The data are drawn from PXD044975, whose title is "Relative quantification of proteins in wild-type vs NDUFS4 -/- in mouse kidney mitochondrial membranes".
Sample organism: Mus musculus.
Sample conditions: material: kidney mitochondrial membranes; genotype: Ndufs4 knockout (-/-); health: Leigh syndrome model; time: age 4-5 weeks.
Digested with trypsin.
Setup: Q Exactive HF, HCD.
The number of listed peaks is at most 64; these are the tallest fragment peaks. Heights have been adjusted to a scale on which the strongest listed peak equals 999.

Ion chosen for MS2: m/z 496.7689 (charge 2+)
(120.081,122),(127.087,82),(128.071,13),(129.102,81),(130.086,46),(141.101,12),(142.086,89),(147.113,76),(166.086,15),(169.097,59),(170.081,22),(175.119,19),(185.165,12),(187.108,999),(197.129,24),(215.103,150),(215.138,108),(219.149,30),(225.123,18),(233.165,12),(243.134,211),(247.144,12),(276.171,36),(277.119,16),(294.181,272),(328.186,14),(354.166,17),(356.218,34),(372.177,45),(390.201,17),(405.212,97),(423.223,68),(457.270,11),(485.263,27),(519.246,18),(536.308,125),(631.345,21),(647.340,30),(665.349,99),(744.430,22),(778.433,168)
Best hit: DVLEIEFK
Probability correct: 99%
Competing matches: none
Modifications: none | Precursor mass error: +0.6 ppm | Share of listed intensity explained: 86% | Cleavages seen: 6 of 7 | Neutral mass: 991.523 Da | Specificity: one end was not made by the enzyme | Order not fixed by the main ion series: D1-V2
Assigned peaks:
- y(1), 147.113
- y(2), 294.181
- y(3), 423.223
- y(4), 536.308
- y(5), 665.349
- y(6), 778.433
- b(2), 215.103
- b(3), 328.186
- y(1)-H2O, 129.102
- y(1)-NH3, 130.086
- y(2)-H2O, 276.171
- y(3)-H2O, 405.212
- y(5)-H2O, 647.340
- a(2), 187.108
- LE-CO internal, 215.138
- LE-H2O internal, 225.123
- LE internal, 243.134
- EF internal, 277.119
- EIE-H2O internal, 354.166
- LEI internal, 356.218
- EIE internal, 372.177
- IEF internal, 390.201
- LEIE internal, 485.263
- EIEF internal, 519.246
- F immonium, 120.081